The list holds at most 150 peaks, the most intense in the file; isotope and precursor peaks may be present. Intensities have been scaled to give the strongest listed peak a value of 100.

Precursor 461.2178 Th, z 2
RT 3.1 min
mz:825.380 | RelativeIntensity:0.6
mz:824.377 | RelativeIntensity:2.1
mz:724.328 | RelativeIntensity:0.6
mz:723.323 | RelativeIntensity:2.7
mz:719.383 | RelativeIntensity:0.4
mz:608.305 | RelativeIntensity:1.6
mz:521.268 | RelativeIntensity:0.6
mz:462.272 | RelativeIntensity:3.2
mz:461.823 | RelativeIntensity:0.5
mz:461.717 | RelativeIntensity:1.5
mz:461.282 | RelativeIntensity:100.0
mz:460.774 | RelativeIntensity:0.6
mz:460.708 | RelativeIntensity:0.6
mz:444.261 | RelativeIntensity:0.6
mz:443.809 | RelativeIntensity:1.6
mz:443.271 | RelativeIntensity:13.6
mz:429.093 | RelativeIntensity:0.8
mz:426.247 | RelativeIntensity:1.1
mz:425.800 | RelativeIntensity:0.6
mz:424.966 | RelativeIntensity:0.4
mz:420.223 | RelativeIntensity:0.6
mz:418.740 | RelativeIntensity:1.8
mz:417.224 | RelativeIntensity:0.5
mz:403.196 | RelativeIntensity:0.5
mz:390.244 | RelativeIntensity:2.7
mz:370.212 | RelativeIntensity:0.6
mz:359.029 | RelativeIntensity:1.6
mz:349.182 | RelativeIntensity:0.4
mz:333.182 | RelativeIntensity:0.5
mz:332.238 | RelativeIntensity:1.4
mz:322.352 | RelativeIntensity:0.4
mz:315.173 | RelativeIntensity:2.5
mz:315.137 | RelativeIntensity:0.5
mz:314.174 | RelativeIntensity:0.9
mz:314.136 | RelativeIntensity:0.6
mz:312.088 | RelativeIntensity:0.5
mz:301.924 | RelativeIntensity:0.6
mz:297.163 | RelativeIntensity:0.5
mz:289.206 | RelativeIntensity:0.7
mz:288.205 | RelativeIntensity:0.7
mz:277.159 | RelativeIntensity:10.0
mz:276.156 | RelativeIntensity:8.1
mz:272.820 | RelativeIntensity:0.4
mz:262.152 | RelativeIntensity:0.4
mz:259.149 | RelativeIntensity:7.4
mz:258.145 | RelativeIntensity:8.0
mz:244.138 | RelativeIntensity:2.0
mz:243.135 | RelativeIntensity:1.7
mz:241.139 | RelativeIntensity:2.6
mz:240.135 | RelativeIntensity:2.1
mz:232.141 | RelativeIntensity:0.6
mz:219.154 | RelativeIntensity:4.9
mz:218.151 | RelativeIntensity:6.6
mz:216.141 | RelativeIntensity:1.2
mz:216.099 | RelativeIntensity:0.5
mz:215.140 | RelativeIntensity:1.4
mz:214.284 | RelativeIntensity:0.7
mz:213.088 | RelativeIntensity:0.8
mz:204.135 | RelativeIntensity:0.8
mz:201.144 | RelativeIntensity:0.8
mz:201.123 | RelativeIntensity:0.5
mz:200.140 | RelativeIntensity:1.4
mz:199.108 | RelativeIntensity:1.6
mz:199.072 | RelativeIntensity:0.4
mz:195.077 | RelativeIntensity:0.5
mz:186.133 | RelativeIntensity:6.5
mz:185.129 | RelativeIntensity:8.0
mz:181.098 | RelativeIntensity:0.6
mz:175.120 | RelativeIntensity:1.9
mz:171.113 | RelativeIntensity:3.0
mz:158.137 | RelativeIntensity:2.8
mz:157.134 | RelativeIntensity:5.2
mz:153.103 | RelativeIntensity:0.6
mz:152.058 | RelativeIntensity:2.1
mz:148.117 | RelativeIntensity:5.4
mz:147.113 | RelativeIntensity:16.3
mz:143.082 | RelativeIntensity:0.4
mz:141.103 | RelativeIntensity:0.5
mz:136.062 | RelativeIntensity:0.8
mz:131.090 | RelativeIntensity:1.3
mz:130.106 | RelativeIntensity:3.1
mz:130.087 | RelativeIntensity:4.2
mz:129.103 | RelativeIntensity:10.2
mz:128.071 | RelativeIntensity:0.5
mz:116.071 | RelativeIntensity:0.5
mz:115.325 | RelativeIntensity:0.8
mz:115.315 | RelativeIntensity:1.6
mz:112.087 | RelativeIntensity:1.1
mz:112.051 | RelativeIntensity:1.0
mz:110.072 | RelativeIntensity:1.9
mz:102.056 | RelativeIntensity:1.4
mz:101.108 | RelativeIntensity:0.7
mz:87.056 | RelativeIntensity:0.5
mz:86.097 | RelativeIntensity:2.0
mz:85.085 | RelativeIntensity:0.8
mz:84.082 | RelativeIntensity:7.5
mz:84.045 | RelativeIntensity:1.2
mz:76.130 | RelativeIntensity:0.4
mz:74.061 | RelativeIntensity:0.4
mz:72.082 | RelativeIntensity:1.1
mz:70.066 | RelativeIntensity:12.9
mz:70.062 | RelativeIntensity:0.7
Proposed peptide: PTDSTASSR (confidence 98%)
Mods: none
Molecular formula: C35H60N12O17
Mass error: +1.2 ppm
Matched intensity: 10%
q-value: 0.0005
Protein match: Zinc finger CCCH domain-containing protein 4 (ZC3H4, Q9UPT8)
Neutral mass: 920.421 Da
Fragment matches: immonium P at 70.066 | immonium T at 74.061 | immonium R-NH3 at 112.087 | a(2) at 171.113 | y(1) at 175.120 | b(2)-H2O at 181.098 | b(2) at 199.108 | y(2)-H2O at 244.138 | y(2) at 262.152 | b(3) at 314.136 | y(3) at 349.182 | y(4)-NH3 at 403.196 | y(4) at 420.223 | y(5) at 521.268 | y(6) at 608.305 | y(7) at 723.323 | y(7) iso1 at 724.328 | y(8) at 824.377 | y(8) iso1 at 825.380

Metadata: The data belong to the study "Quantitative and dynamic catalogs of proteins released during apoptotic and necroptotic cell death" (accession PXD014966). Organism(s): Homo sapiens. Sample details: time: 1 h; method: label-free. The proteins had been digested by trypsin. Note that fragmentation was by HCD.